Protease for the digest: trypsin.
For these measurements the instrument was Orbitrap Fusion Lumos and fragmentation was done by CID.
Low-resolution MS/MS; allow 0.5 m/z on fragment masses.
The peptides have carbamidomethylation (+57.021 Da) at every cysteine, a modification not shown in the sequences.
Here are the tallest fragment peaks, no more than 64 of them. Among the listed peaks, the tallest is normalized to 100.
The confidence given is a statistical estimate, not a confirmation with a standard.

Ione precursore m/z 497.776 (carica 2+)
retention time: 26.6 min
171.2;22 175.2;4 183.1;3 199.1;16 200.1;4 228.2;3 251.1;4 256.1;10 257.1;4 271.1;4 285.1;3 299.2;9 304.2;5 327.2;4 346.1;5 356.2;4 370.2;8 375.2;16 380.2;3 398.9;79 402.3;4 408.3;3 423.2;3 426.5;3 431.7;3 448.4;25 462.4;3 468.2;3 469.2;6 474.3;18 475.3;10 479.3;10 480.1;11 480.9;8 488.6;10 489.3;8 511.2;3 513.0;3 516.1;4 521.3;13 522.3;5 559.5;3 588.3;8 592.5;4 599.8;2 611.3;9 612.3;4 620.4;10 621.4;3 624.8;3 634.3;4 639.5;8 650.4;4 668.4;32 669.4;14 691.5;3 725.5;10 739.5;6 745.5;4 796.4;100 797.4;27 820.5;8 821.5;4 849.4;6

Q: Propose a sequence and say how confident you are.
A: VVGAGHVAER [99%]

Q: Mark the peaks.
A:
796.4 → y8
398.9 → y8^2
668.4 → y6
797.4 → y8 iso1
448.4 → y9^2
171.2 → a2
474.3 → y4
375.2 → y3
199.1 → b2
669.4 → y6 iso1
521.3 → b6
488.6 → precursor-18^2
620.4 → b7
256.1 → b3
611.3 → y5
299.2 → a4
370.2 → y7^2
820.5 → b9
739.5 → y7
304.2 → y2
522.3 → b6 iso1
327.2 → b4
650.4 → y6-18
821.5 → b9 iso1
612.3 → y5 iso1
175.2 → y1
621.4 → b7 iso1
691.5 → b8
228.2 → a3

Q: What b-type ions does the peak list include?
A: b2, b3, b4, b6, b7, b8 and b9.